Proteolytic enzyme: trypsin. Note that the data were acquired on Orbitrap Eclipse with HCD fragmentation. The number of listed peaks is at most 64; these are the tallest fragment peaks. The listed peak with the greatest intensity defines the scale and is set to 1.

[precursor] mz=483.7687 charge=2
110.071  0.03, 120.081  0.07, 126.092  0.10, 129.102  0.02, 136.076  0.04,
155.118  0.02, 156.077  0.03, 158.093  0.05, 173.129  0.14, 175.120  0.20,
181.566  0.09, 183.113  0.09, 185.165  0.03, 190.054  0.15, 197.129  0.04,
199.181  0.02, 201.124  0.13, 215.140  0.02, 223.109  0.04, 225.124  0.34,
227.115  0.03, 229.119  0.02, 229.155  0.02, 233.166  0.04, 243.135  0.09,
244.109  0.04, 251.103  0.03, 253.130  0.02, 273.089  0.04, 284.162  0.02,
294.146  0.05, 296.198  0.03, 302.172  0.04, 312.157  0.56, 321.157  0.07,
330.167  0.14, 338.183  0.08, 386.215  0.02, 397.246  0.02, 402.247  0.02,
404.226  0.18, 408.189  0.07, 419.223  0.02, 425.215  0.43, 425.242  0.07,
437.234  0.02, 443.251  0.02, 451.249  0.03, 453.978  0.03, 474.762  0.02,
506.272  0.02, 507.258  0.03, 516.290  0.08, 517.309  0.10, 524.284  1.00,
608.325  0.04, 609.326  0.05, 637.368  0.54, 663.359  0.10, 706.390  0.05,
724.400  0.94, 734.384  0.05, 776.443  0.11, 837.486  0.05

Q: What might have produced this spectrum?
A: [Acetyl]-SLSLVSYR
ID confidence: very high, 99%

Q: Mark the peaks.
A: immonium Y = 136.076, y1-NH3 = 158.093, int LS-CO = 173.129, y1 = 175.120, int LS-H2O = 183.113, int LS = 201.124, a2 = 215.140, int SY-CO = 223.109, b2-H2O = 225.124, b2 = 243.135, int SY = 251.103, a3 = 302.172, b3-H2O = 312.157, y2-NH3 = 321.157, b3 = 330.167, y2 = 338.183, y3-NH3 = 408.189, y3 = 425.215, b4-H2O = 425.242, b4 = 443.251, precursor-H2O^2+ = 474.762, y4-H2O = 506.272, y4-NH3 = 507.258, y4 = 524.284, y5 = 637.368, y6-H2O = 706.390, y6 = 724.400, y7 = 837.486

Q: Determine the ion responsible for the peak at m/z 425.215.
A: m/z 425.215, ion y3, the last 3 residues (SYR), charge 1+.

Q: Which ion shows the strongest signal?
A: The ion y4 accounts for m/z 524.284: the last 4 residues (VSYR), charge 1+.